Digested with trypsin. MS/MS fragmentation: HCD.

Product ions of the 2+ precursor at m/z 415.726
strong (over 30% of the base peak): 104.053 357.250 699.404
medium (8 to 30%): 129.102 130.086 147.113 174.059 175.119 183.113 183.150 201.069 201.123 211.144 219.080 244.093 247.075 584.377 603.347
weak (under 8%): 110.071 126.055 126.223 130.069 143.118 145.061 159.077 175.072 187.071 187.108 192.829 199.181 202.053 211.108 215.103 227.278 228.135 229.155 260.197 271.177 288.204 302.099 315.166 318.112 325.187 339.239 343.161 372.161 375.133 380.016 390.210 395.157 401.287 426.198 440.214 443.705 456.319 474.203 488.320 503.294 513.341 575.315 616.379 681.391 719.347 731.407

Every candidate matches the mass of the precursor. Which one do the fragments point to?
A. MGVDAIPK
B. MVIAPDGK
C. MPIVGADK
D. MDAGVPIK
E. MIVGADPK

Candidate D, MDAGVPIK. Match counts for b and y ions: 4 for A, 2 for B, 2 for C, 11 for D and 2 for E.

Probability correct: 0.99
Ions assigned: 104.053 Imm-M, 129.102 y1-18, 130.086 y1-17, 147.113 y1, 159.077 internal DA-28, 183.150 internal PI-28, 187.071 internal DA, 211.144 internal PI, 219.080 a2, 228.135 internal AGV, 244.093 internal DAG, 247.075 b2, 260.197 y2, 318.112 b3, 325.187 internal AGVP, 339.239 y3-18, 343.161 internal DAGV, 357.250 y3, 375.133 b4, 456.319 y4, 474.203 b5, 513.341 y5, 584.377 y6, 681.391 y7-18, 699.404 y7